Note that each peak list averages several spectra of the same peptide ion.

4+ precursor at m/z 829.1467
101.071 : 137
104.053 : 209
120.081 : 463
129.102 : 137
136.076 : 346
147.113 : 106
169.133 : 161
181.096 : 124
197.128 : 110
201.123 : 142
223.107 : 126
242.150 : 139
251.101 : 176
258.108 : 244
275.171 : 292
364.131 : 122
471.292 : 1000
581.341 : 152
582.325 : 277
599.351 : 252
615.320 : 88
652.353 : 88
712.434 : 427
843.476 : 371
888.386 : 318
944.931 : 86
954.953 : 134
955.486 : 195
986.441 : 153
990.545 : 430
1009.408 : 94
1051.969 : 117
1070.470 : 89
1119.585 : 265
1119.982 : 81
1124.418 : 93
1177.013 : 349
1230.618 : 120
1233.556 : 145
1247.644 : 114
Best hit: VPM[+15.9949]M[+15.9949]NIINGGEHADNNVDIQEFMIQPVGAK, very likely, 85%
PTMs: oxidation on M3 and oxidation on M4; Monoisotopic mass: 3312.5577 Da; Bonds covered: 10 of 29; Protein: Enolase (eno, P0A6P9); Location: 148-177; Residues the ladder does not order: V1-P2, M3-I19, P26-V27, G28-A29
Matched peaks:
101.071 : 137 [imm. Q]
104.053 : 209 [imm. M]
120.081 : 463 [imm. F]
129.102 : 137 [y1-18]
136.076 : 346 [?]
147.113 : 106 [y1]
169.133 : 161 [a2]
181.096 : 124 [?]
197.128 : 110 [b2]
201.123 : 142 [y2-17]
223.107 : 126 [?]
242.150 : 139 [int. IQ]
251.101 : 176 [?]
258.108 : 244 [int. QE]
275.171 : 292 [y3]
364.131 : 122 [?]
471.292 : 1000 [y5]
581.341 : 152 [?]
582.325 : 277 [y6-17]
599.351 : 252 [y6]
615.320 : 88 [y11-18^2+]
652.353 : 88 [?]
712.434 : 427 [y7]
843.476 : 371 [y8]
888.386 : 318 [?]
944.931 : 86 [?]
954.953 : 134 [?]
955.486 : 195 [?]
986.441 : 153 [?]
990.545 : 430 [y9]
1009.408 : 94 [?]
1051.969 : 117 [?]
1070.470 : 89 [?]
1119.585 : 265 [y10]
1119.982 : 81 [?]
1124.418 : 93 [?]
1177.013 : 349 [?]
1230.618 : 120 [y11-17]
1233.556 : 145 [?]
1247.644 : 114 [y11]

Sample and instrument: This one is from Escherichia coli. Fragmentation type: HCD.